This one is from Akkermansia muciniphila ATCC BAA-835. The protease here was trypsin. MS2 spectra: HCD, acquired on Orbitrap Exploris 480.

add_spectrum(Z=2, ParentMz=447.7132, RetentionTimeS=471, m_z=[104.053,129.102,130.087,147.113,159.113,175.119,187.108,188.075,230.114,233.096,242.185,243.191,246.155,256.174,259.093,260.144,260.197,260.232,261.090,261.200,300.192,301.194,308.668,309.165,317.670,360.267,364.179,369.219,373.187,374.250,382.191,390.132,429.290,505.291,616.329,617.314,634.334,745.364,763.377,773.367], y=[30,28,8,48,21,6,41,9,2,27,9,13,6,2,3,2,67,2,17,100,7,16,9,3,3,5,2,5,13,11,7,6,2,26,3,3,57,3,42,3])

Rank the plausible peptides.
MEEMKAR
Reliability: very strong

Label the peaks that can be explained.
104.053 [imm. M], 175.119 [y1], 233.096 [a2], 246.155 [y2], 259.093 [EE internal], 260.144 [MK internal], 261.090 [b2], 308.668 [y5-H2O++], 317.670 [y5++], 373.187 [y6-H2O++], 374.250 [y3], 382.191 [y6++], 390.132 [b3], 505.291 [y4], 616.329 [y5-H2O], 634.334 [y5], 745.364 [y6-H2O], 763.377 [y6]